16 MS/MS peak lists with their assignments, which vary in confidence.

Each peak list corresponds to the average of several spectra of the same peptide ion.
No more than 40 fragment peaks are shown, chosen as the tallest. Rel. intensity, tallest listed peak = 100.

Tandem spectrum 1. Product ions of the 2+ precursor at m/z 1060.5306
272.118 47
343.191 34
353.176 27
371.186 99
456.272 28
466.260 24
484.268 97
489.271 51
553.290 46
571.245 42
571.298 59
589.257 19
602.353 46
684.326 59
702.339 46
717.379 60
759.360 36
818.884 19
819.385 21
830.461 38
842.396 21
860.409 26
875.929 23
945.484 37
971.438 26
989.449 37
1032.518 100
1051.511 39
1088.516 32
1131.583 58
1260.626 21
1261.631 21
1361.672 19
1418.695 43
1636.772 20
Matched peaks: 489.271 -> y4 | 602.353 -> y5 | 717.379 -> y6 | 830.461 -> y7 | 945.484 -> y8 | 1032.518 -> y9 | 1131.583 -> y10 | 1260.626 -> y11 | 1361.672 -> y12 | 1418.695 -> y13 | 1636.772 -> y15 | 818.884 -> y15++ | 272.118 -> b3 | 371.186 -> b4 | 484.268 -> b5 | 571.298 -> b6 | 702.339 -> b7 | 759.360 -> b8 | 860.409 -> b9 | 989.449 -> b10 | 1088.516 -> b11 | 353.176 -> b4-H2O | 466.260 -> b5-H2O | 553.290 -> b6-H2O | 684.326 -> b7-H2O | 842.396 -> b9-H2O | 971.438 -> b10-H2O | 343.191 -> a4 | 456.272 -> a5 | 1051.511 -> parent-H2O++ | 819.385 -> y15++ 13C | 1261.631 -> y11 13C
Interpretation: EAAVISMGTEVSDLDLSNIR
Probability: 99%
Competing matches: none in contention
Order not fixed by the main ion series: E1-A3, S17-R20

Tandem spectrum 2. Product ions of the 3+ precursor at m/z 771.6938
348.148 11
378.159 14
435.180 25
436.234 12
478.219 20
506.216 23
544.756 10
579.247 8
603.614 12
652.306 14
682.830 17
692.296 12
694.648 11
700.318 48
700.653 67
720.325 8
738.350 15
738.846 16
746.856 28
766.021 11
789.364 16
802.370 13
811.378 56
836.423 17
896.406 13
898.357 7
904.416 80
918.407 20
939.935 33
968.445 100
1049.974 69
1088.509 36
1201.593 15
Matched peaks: 436.234 -> y4 | 652.306 -> y6 | 789.364 -> y7 | 918.407 -> y8 | 1088.509 -> y10 | 544.756 -> y10++ | 1201.593 -> y11 | 682.830 -> y12++ | 746.856 -> y13++ | 811.378 -> y14++ | 904.416 -> y15++ | 939.935 -> y16++ | 968.445 -> y17++ | 1049.974 -> y18++ | 700.318 -> y18+++ | 378.159 -> b3 | 435.180 -> b4 | 506.216 -> b5 | 692.296 -> b6 | 738.350 -> y13-NH3++ | 802.370 -> y14-H2O++ | 478.219 -> a5 | 700.653 -> y18+++ 13C | 738.846 -> y13-NH3++ 13C
Interpretation: DVYGAWEQYLGLEHTDTTSK
Probability: 99%
Competing matches: none in contention
Order not fixed by the main ion series: D1-V2, G11-L12, T15-D16, T17-K20

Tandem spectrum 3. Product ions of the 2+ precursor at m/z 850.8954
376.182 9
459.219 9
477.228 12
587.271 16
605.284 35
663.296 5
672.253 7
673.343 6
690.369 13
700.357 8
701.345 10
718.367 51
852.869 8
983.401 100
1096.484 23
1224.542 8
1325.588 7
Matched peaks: 672.253 -> y5 | 983.401 -> y8 | 1096.484 -> y9 | 1224.542 -> y10 | 1325.588 -> y11 | 663.296 -> y11++ | 376.182 -> b3 | 477.228 -> b4 | 605.284 -> b5 | 718.367 -> b6 | 459.219 -> b4-H2O | 587.271 -> b5-H2O | 700.357 -> b6-H2O | 701.345 -> b6-NH3 | 690.369 -> a6
Interpretation: FDITQIPDVYDSC[Carbamidomethyl]K
Probability: 90%
Competing matches: none in contention
Order not fixed by the main ion series: F1-I3, P7-V9, Y10-K14

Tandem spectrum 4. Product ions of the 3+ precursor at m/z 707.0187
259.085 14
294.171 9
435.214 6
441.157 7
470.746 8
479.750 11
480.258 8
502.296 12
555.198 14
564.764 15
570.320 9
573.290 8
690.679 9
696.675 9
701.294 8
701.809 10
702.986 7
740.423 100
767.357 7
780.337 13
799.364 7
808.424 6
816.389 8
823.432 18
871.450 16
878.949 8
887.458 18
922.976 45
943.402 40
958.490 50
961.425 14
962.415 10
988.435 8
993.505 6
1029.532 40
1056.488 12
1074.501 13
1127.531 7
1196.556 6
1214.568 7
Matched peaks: 294.171 -> y2 | 570.320 -> y4 | 740.423 -> y6 | 887.458 -> y7 | 259.085 -> b2 | 701.294 -> b6 | 961.425 -> b8 | 1074.501 -> b9 | 573.290 -> b10++ | 441.157 -> b4-H2O | 555.198 -> b5-H2O | 780.337 -> b7-H2O | 943.402 -> b8-H2O | 1056.488 -> b9-H2O | 1127.531 -> b10-H2O | 564.764 -> b10-NH3++ | 1214.568 -> b11-H2O | 435.214 -> internal YIAS | 502.296 -> internal KPYI | 962.415 -> b8 13C
Interpretation: EEAENKPYIASM[Oxidation]GIYIFK
Probability: 99%
Competing matches: none in contention
Order not fixed by the main ion series: A3-K6, P7-Y8, G13-I14, Y15-I16, F17-K18

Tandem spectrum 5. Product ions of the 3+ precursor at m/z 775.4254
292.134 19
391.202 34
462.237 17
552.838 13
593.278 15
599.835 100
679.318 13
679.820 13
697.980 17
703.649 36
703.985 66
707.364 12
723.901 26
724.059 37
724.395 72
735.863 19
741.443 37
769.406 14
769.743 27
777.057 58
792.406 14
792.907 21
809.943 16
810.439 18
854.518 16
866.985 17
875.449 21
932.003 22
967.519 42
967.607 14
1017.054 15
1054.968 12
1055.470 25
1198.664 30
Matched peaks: 741.443 -> y7 | 854.518 -> y8 | 967.607 -> y9 | 552.838 -> y10++ | 723.901 -> y14++ | 809.943 -> y16++ | 932.003 -> y18++ | 967.519 -> y19++ | 1017.054 -> y20++ | 724.059 -> y21+++ | 292.134 -> b3 | 391.202 -> b4 | 462.237 -> b5 | 593.278 -> b6 | 679.318 -> b14++ | 735.863 -> b15++ | 792.406 -> b16++ | 769.406 -> parent-H2O+++ | 769.743 -> parent-NH3+++ | 679.820 -> b14++ 13C | 724.395 -> y21+++ 13C | 792.907 -> b16++ 13C | 810.439 -> y16++ 13C
Interpretation: GPHVAMLATPGMGHLIPLAELAK
Probability: 90%
Competing matches: none in contention
Order not fixed by the main ion series: G1-P2, A8-T9, P10-G13, P17-K23

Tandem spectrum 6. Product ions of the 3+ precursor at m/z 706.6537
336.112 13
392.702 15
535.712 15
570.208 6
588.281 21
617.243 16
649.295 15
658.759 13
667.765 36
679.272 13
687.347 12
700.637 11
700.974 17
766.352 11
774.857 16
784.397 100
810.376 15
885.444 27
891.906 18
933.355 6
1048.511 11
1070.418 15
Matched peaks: 588.281 -> y4 | 687.347 -> y5 | 784.397 -> y6 | 392.702 -> y6++ | 885.444 -> y7 | 1048.511 -> y8 | 774.857 -> y12++ | 810.376 -> y13++ | 891.906 -> y14++ | 336.112 -> b3 | 570.208 -> b5 | 933.355 -> b8 | 1070.418 -> b9 | 535.712 -> b9++ | 617.243 -> b10++ | 667.765 -> b11++ | 649.295 -> y10-NH3++ | 766.352 -> y12-NH3++ | 658.759 -> b11-H2O++ | 700.637 -> parent-H2O+++ | 700.974 -> parent-NH3+++
Interpretation: GDYYAHPEHYTPVFHER
Probability: 99%
Competing matches: none in contention
Order not fixed by the main ion series: G1-Y3, H6-E8, F14-R17

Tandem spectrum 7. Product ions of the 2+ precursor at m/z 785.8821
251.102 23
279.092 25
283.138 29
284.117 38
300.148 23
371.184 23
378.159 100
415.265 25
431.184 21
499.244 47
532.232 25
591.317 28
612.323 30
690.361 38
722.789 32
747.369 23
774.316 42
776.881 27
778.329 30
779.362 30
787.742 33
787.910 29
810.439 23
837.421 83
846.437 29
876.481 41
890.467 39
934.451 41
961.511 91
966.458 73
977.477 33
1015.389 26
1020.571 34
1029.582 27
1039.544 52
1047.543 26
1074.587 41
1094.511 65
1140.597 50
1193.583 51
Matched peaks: 837.421 -> y7 | 966.458 -> y8 | 1094.511 -> y9 | 1193.583 -> y10 | 279.092 -> b2 | 378.159 -> b3 | 774.316 -> b7-NH3 | 251.102 -> a2 | 776.881 -> parent-H2O++
Interpretation: DYVVQEGDVMLFR
Probability: 90%
Competing matches: none in contention
Order not fixed by the main ion series: D1-Y2, G7-R13

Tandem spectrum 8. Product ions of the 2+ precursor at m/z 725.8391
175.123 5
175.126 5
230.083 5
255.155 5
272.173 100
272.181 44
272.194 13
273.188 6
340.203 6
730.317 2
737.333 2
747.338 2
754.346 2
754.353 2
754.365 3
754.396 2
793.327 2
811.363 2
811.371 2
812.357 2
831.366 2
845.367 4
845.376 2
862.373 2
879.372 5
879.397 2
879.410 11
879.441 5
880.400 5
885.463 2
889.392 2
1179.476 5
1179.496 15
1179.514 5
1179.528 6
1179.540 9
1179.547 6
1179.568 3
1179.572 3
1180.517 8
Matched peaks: 175.123 -> y1 | 272.173 -> y2 | 811.371 -> y6 | 230.083 -> b3 | 754.346 -> b8 | 1179.514 -> b11 | 255.155 -> y2-NH3 | 737.333 -> b8-NH3 | 340.203 -> internal PNK
Interpretation: GGDAPNKNYFDPR
Probability: 90%
Competing matches: none in contention
Order not fixed by the main ion series: G1-D3, A4-K7, Y9-D11

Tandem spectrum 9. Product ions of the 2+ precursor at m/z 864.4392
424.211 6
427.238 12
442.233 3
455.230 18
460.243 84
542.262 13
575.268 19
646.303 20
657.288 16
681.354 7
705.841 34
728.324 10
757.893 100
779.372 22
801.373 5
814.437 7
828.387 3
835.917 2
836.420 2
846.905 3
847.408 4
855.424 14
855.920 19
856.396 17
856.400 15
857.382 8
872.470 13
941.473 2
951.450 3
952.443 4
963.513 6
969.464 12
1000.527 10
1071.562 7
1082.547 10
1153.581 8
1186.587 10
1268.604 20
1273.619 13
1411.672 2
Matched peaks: 460.243 -> y4 | 575.268 -> y5 | 646.303 -> y6 | 872.470 -> y8 | 1000.527 -> y9 | 1071.562 -> y10 | 1186.587 -> y11 | 1273.619 -> y12 | 705.841 -> y13++ | 779.372 -> y14++ | 835.917 -> y15++ | 455.230 -> b4 | 542.262 -> b5 | 657.288 -> b6 | 728.324 -> b7 | 969.464 -> b9 | 1082.547 -> b10 | 1153.581 -> b11 | 1268.604 -> b12 | 442.233 -> y4-H2O | 951.450 -> b9-H2O | 952.443 -> b9-NH3 | 427.238 -> a4 | 941.473 -> a9 | 855.424 -> parent-H2O++ | 836.420 -> y15++ 13C | 855.920 -> parent-H2O++ 13C
Interpretation: GLFHSDAQLLADPSTR
Probability: 99%
Competing matches: none in contention
Order not fixed by the main ion series: P13-R16

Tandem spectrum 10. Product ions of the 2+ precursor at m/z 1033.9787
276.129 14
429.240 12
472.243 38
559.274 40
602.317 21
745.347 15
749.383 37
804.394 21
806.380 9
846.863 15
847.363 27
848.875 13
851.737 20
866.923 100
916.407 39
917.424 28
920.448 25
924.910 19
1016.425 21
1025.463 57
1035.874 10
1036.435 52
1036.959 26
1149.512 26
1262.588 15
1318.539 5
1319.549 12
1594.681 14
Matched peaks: 472.243 -> y4 | 559.274 -> y5 | 745.347 -> y6 | 916.407 -> y9 | 1318.539 -> y12 | 846.863 -> y16++ | 924.910 -> y18++ | 276.129 -> b3 | 602.317 -> b7 | 749.383 -> b8 | 847.363 -> y16++ 13C | 917.424 -> y9 13C
Interpretation: FAGVVGAFNC[Carbamidomethyl]QGGGWSPEAR
Probability: 90%
Competing matches: none in contention
Order not fixed by the main ion series: F1-A2, V5-A7, N9-Q11, P17-R20

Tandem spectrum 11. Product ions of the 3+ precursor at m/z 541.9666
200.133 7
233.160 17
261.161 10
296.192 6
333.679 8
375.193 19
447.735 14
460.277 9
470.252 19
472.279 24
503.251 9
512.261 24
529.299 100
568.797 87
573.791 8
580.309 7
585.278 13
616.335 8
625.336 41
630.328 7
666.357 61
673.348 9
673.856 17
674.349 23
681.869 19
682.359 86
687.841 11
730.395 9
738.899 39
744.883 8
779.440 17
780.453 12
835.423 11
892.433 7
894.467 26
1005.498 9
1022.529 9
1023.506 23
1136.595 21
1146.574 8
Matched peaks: 472.279 -> y4 | 529.299 -> y5 | 666.357 -> y6 | 333.679 -> y6++ | 779.440 -> y7 | 894.467 -> y8 | 447.735 -> y8++ | 1023.506 -> y9 | 512.261 -> y9++ | 1136.595 -> y10 | 568.797 -> y10++ | 682.359 -> y12++ | 738.899 -> y13++ | 261.161 -> b2 | 375.193 -> b3 | 730.395 -> b6 | 625.336 -> b11++ | 1005.498 -> y9-H2O | 503.251 -> y9-H2O++ | 673.348 -> y12-H2O++ | 673.856 -> y12-NH3++ | 233.160 -> a2 | 470.252 -> internal NILQ[Deamidated] | 674.349 -> y12-NH3++ 13C | 780.453 -> y7 13C
Interpretation: FLNILQ[Deamidated]DLHGPSLR
Probability: 99%
Competing matches: none in contention
Taxon: Zea mays
Order not fixed by the main ion series: S12-R14

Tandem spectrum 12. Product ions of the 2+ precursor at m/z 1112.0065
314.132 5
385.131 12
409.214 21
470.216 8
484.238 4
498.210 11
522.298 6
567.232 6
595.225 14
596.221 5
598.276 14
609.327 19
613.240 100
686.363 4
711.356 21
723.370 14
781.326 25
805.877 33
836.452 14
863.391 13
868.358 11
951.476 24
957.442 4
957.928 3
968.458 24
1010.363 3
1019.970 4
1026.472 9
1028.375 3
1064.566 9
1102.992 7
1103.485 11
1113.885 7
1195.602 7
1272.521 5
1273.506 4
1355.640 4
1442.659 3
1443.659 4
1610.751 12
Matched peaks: 409.214 -> y3 | 522.298 -> y4 | 609.327 -> y5 | 723.370 -> y6 | 836.452 -> y7 | 951.476 -> y8 | 1064.566 -> y9 | 1195.602 -> y10 | 1355.640 -> y11 | 1442.659 -> y12 | 1610.751 -> y14 | 805.877 -> y14++ | 863.391 -> y15++ | 968.458 -> y17++ | 385.131 -> b4 | 498.210 -> b5 | 613.240 -> b6 | 781.326 -> b8 | 868.358 -> b9 | 1028.375 -> b10 | 1272.521 -> b12 | 595.225 -> b6-H2O | 470.216 -> a5 | 1102.992 -> parent-H2O++ | 1103.485 -> parent-NH3++ | 596.221 -> b6-H2O 13C | 1273.506 -> b12 13C | 1443.659 -> y12 13C
Interpretation: GDDPLDPASC[Carbamidomethyl]MLDLNSIYAR
Probability: 99%
Competing matches: none in contention
Order not fixed by the main ion series: G1-D3, P7-A8, Y18-R20

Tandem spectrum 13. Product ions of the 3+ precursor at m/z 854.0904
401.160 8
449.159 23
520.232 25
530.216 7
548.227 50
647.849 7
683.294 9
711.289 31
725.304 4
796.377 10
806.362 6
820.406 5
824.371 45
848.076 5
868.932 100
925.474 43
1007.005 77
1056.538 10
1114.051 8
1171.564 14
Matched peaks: 647.849 -> y12++ | 820.406 -> y15++ | 868.932 -> y16++ | 925.474 -> y17++ | 1007.005 -> y18++ | 1056.538 -> y19++ | 1114.051 -> y20++ | 1171.564 -> y21++ | 449.159 -> b4 | 548.227 -> b5 | 711.289 -> b6 | 824.371 -> b7 | 530.216 -> b5-H2O | 806.362 -> b7-H2O | 520.232 -> a5 | 683.294 -> a6 | 796.377 -> a7 | 848.076 -> parent-H2O+++ | 401.160 -> internal ADDV
Interpretation: FADDVYLPTDEPHGTIEATLISR
Probability: 90%
Competing matches: none in contention
Order not fixed by the main ion series: F1-A2, T9-E11, P12-R23

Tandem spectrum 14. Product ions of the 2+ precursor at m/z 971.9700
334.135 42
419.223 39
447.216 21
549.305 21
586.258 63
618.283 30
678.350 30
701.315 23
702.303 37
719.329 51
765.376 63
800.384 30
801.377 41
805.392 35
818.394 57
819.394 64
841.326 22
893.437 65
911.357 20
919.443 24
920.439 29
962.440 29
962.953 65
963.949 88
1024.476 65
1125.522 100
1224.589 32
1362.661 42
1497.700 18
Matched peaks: 549.305 -> y5 | 678.350 -> y6 | 765.376 -> y7 | 893.437 -> y8 | 1024.476 -> y9 | 1125.522 -> y10 | 1224.589 -> y11 | 805.392 -> y15++ | 334.135 -> b3 | 447.216 -> b4 | 618.283 -> b6 | 719.329 -> b7 | 818.394 -> b8 | 919.443 -> b9 | 701.315 -> b7-H2O | 702.303 -> b7-NH3 | 800.384 -> b8-H2O | 801.377 -> b8-NH3 | 419.223 -> a4 | 962.953 -> parent-H2O++
Interpretation: FADIGNTVTMQSEGGIFR
Probability: 99%
Competing matches: none in contention
Order not fixed by the main ion series: F1-D3, G5-N6, G14-R18

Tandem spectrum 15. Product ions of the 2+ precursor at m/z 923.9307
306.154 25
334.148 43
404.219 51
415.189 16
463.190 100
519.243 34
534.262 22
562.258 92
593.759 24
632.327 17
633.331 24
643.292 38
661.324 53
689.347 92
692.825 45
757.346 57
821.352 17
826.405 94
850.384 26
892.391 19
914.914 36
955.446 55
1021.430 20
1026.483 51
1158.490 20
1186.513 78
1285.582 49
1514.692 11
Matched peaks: 404.219 -> y4 | 519.243 -> y5 | 632.327 -> y6 | 689.347 -> y7 | 826.405 -> y8 | 955.446 -> y9 | 1026.483 -> y10 | 1186.513 -> y11 | 593.759 -> y11++ | 1285.582 -> y12 | 643.292 -> y12++ | 692.825 -> y13++ | 757.346 -> y14++ | 850.384 -> y15++ | 334.148 -> b2 | 463.190 -> b3 | 562.258 -> b4 | 661.324 -> b5 | 821.352 -> b6 | 892.391 -> b7 | 1021.430 -> b8 | 1158.490 -> b9 | 306.154 -> a2 | 534.262 -> a4 | 633.331 -> a5 | 914.914 -> parent-H2O++ | 415.189 -> internal WEV
Interpretation: FWEVVC[Carbamidomethyl]AEHGIDATGR
Probability: 99%
Competing matches: none in contention
Taxon: Zea mays
Order not fixed by the main ion series: A13-R16

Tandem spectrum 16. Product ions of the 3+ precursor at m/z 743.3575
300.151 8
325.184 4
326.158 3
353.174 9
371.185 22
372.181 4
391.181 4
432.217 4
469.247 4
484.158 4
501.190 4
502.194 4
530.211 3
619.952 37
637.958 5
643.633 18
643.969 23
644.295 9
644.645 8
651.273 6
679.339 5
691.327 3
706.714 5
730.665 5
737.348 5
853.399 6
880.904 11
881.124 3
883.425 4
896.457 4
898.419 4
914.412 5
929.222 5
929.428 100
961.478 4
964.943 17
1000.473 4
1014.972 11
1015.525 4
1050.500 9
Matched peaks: 1050.500 -> y9 | 679.339 -> y12++ | 880.904 -> y17++ | 929.428 -> y18++ | 964.943 -> y19++ | 643.633 -> y19+++ | 300.151 -> b3 | 371.185 -> b4 | 353.174 -> b4-H2O | 737.348 -> parent-H2O+++ | 325.184 -> internal VAPG | 501.190 -> internal PGGSSD | 643.969 -> y19+++ 13C | 644.295 -> y19+++ 13C2
Interpretation: EAVAPGGSSDAHVQAFVDEVSR
Probability: 60%
Competing matches: none in contention

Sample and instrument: Sample species: Zea mays. Ion dissociation was performed by CID.